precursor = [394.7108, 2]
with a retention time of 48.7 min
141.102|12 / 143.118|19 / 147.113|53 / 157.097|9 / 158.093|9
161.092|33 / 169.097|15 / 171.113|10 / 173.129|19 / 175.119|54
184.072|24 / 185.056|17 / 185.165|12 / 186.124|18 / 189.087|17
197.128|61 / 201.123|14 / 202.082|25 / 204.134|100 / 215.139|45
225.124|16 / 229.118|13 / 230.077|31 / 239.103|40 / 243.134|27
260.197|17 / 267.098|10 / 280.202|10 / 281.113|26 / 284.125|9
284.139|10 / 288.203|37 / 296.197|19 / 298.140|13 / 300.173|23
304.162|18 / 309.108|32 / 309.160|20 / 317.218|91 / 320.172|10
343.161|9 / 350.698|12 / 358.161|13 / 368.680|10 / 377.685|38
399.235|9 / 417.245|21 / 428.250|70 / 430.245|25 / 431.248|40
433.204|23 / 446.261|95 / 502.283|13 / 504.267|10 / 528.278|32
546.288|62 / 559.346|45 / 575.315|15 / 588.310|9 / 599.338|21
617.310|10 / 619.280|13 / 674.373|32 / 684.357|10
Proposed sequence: NDLELGK (99%)
PTMs: none
Molecular formula: C33H57N9O13
Theoretical neutral mass: 787.4076 Da
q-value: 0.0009
Measured neutral mass: 787.407 Da
Assignments: 147.113 [y1] | 204.134 [y2] | 317.218 [y3] | 446.261 [y4] | 559.346 [y5] | 674.373 [y6] | 230.077 [b2] | 343.161 [b3] | 186.124 [y2-H2O] | 428.250 [y4-H2O] | 202.082 [a2] | 358.161 [int(DLE)]

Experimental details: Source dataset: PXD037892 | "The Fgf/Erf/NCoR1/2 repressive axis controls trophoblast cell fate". Biological source: Mus musculus. Sample conditions: strain: TSGFP trophoblast stem cell line; material: trophoblast stem cells; genotype: Tbl1x-3xFlag overexpression; treatment: PD0325901; dose: 3 µM; extract: anti-FLAG co-immunoprecipitation of nuclear extract, on-bead digest; method: Orbitrap Fusion Lumos. The digesting enzyme was trypsin. How were the ions fragmented? By HCD.